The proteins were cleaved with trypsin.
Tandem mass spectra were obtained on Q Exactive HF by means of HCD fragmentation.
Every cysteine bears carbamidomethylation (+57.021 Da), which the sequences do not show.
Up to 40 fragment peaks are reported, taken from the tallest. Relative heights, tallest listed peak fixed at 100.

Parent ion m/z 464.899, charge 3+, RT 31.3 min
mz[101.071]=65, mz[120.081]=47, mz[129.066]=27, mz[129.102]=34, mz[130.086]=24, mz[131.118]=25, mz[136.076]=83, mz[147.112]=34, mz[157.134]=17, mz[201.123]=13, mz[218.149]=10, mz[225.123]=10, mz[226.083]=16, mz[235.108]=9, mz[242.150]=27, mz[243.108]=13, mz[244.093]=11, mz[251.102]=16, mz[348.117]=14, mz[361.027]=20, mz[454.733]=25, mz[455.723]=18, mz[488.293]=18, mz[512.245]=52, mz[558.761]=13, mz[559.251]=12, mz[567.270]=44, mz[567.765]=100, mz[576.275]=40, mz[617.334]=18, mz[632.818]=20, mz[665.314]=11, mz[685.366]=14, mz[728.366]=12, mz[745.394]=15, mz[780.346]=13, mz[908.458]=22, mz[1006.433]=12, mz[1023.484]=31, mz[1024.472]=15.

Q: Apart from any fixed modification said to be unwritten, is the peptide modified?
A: No reportable modification.

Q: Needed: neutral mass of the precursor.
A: The m/z less the proton mass (1.00728), all multiplied by 3, is 1391.675 Da.

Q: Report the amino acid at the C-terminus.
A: K, that is, lysine.

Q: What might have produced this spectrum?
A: GALQDYQERNAK - very high, 99%

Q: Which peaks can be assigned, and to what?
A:
567.765	y9-NH3^2
136.076	Y immonium
101.071	a2
512.245	y8^2
567.270	y9-H2O^2
576.275	y9^2
129.102	y1-H2O
147.112	y1
1023.484	y8
242.150	b3
129.066	b2
454.733	y7^2
130.086	y1-NH3
908.458	y7
632.818	y10^2
617.334	y5
488.293	y4
745.394	y6
201.123	y2-NH3
728.366	y6-NH3
244.093	internal QD
218.149	y2

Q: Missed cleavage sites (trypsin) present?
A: 1: after R9.

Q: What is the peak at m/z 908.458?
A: m/z 908.458, ion y7, the last 7 residues (YQERNAK), charge 1+.

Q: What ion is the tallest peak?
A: The peak at m/z 567.765 belongs to y9-NH3^2, i.e. the last 9 residues (QDYQERNAK), charge 2+ after loss of ammonia.